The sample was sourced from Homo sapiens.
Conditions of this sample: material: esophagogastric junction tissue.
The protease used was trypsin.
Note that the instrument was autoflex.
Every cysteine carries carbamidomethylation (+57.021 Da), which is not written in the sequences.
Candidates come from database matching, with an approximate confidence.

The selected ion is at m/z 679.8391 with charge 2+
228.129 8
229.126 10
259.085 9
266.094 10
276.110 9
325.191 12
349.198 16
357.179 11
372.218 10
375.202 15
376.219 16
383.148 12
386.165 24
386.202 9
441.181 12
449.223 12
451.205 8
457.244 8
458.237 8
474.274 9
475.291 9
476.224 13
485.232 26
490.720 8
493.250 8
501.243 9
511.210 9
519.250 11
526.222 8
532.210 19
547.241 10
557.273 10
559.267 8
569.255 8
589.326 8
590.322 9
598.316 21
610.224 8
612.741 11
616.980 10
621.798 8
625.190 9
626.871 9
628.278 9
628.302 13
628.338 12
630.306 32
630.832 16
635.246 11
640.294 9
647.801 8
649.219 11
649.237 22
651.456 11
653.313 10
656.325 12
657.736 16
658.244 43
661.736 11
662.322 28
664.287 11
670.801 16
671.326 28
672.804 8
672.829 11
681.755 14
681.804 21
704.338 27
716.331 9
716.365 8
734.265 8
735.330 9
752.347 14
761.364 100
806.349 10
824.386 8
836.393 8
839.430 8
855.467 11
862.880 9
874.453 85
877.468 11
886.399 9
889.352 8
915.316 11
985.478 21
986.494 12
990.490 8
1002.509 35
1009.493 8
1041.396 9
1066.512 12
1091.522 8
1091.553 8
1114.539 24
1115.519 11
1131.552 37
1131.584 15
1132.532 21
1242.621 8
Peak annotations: y5 589.326, y6 704.338, y7 761.364, y8 874.453, y9 1002.509, y10 1131.552, y11^2 630.306, b3 357.179, b4 485.232, b5 598.316, y9-17 985.478, y9-17^2 493.250, y10-17 1114.539, y10-18^2 557.273, y11-17^2 621.798, b7-18 752.347, b10-17 1066.512, precursor-17^2 671.326, int QEQ 386.165
Sequence: VQEQLGN(deam)DVVEK
Estimated confidence: good
Formula: C57H95N15O23; Theoretical neutral mass: 1357.6725 Da; Precursor error: -6.5 ppm; From protein: Phosphomannomutase 2 (PMM2, O15305); Species: Homo sapiens; Observed mass: 1357.664 Da; Stretches of unproven order: D8-K12